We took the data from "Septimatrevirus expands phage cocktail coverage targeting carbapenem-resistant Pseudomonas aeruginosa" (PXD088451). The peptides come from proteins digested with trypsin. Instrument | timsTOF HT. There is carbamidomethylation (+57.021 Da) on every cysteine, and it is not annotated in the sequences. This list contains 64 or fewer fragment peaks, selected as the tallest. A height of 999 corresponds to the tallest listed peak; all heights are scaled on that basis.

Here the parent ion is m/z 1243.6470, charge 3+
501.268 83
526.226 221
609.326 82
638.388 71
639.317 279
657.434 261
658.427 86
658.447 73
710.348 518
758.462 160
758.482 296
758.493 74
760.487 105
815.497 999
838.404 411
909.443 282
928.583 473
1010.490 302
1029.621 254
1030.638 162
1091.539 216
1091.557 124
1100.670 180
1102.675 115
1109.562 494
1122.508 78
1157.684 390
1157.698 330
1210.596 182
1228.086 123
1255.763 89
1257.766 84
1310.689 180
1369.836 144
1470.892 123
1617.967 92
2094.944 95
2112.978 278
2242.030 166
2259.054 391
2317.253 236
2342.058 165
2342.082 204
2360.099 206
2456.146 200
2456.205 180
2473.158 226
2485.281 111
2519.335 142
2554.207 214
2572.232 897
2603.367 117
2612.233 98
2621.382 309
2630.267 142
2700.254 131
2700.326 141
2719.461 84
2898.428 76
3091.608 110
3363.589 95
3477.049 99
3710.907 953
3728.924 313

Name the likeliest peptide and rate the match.
NADPQLAQATVTW[Oxidation]NQNTNQFTLVGATIGTGVLAVAK - 0.90

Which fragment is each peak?
657.434 (y7), 758.482 (y8), 815.497 (y9), 928.583 (y10), 1029.621 (y11), 1100.670 (y12), 1157.684 (y13), 1369.836 (y15), 1470.892 (y16), 1617.967 (y17), 2317.253 (y23), 2519.335 (y24), 1310.689 (y25^2), 2719.461 (y26), 526.226 (b5), 639.317 (b6), 710.348 (b7), 838.404 (b8), 909.443 (b9), 1010.490 (b10), 1109.562 (b11), 1210.596 (b12), 2259.054 (b20), 2360.099 (b21), 2473.158 (b22), 2572.232 (b23), 2700.326 (b25), 2603.367 (y25-NH3), 1091.539 (b11-H2O), 2094.944 (b19-NH3), 2242.030 (b20-NH3), 2342.082 (b21-H2O), 2456.146 (b22-NH3), 2554.207 (b23-H2O), 2612.233 (b24-NH3), 3728.924 (precursor)

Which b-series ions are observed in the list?
b5, b6, b7, b8, b9, b10, b11, b12, b20, b21, b22, b23 and b25.

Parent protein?
Uncharacterized protein (A0A6M4B9K2, Pseudomonas phage), residues 122 to 157.

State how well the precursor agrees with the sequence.
The error is +0.6 ppm relative to the theoretical m/z of 1243.6463.

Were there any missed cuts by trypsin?
No, none.